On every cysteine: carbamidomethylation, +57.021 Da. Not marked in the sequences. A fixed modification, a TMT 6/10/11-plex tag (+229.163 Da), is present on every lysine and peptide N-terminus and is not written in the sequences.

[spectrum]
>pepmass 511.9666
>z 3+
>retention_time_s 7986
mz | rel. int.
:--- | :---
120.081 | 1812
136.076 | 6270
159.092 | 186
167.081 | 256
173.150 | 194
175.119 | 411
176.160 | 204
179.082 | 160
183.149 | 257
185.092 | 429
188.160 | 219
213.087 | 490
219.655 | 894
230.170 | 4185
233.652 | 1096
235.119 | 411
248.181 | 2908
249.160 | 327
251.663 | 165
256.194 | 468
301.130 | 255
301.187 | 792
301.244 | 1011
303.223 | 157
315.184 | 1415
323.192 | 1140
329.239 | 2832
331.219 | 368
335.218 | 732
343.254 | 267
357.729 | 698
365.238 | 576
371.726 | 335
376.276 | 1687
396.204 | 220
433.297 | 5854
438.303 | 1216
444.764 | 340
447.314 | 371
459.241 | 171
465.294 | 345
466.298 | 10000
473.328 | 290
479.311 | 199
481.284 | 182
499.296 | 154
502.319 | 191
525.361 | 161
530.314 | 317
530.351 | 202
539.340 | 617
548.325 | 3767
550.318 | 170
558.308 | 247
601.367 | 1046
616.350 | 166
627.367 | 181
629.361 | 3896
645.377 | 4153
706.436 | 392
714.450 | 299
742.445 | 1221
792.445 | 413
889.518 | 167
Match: VHYLFPDGK
Match confidence: secure, 99%
Modifications: only the fixed ones
Calculated mass: 1532.8757 Da
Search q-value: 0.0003
Source protein: Protein DPCD (DPCD, Q9BVM2)
Position in protein: 26-34
Protein's organism: Homo sapiens
Order taken from the database: none
Matched peaks: {"immonium F": 120.081, "immonium Y": 136.076, "internal-PD-CO": 185.092, "internal-PD": 213.087, "whole tag": 230.170, "b(2)++": 233.652, "internal-HY": 301.130, "a(1)": 301.244, "b(3)++": 315.184, "y(4)++": 323.192, "b(1)": 329.239, "b(4)++": 371.726, "y(1)": 376.276, "y(2)": 433.297, "a(2)": 438.303, "b(2)": 466.298, "y(3)-H2O": 530.314, "y(3)": 548.325, "a(3)": 601.367, "y(4)-H2O": 627.367, "b(3)": 629.361, "y(4)": 645.377, "a(4)": 714.450, "b(4)": 742.445, "y(5)": 792.445, "b(5)": 889.518}

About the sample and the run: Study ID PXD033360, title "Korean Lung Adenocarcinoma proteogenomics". Sampled organism(s): Homo sapiens. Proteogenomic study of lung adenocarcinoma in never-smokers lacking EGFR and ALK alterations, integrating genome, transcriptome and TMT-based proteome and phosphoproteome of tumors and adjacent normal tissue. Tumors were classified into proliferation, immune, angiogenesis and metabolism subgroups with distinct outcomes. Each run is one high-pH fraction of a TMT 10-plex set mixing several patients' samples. Experimental condition: material: lung tissue; clinical group: never-smoker lung adenocarcinoma without EGFR or ALK alteration; extract: tryptic peptides, high-pH reversed-phase fraction, global proteome; fraction: 23. The digestion used trypsin. Fragmentation by HCD; spectra measured on Q Exactive.